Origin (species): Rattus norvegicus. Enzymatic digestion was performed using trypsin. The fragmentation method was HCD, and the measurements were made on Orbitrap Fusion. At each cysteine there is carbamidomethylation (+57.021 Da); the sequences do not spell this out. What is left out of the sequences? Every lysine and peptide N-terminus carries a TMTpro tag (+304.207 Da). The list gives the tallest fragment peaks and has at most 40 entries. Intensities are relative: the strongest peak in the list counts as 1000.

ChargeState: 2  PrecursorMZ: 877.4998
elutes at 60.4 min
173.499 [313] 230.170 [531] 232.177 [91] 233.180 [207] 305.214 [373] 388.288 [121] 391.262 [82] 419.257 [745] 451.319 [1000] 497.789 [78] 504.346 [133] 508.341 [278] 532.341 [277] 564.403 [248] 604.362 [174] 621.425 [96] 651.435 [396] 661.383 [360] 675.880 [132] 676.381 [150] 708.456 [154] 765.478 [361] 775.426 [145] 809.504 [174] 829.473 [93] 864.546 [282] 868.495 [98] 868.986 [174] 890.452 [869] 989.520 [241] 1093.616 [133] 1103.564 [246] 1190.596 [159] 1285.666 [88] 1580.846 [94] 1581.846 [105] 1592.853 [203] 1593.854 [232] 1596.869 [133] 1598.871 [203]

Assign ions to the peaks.
451.319 (y1) | 564.403 (y2) | 651.435 (y3) | 765.478 (y4) | 864.546 (y5) | 1093.616 (y7) | 419.257 (b1) | 532.341 (b2) | 661.383 (b3) | 775.426 (b4) | 890.452 (b5) | 989.520 (b6) | 1103.564 (b7) | 1190.596 (b8) | 1285.666 (b9-18) | 391.262 (a1) | 504.346 (a2) | 868.495 (p-18^2) | 868.986 (p-17^2) | 305.214 (tag ion)

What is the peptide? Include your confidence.
NLENDVNSLK
Reliability: near certain

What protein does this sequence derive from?
Rho-associated protein kinase 2 (Rock2, Q62868), residues 528 to 537.

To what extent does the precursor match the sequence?
Referenced to the computed m/z of 877.5006, the error is -0.9 ppm.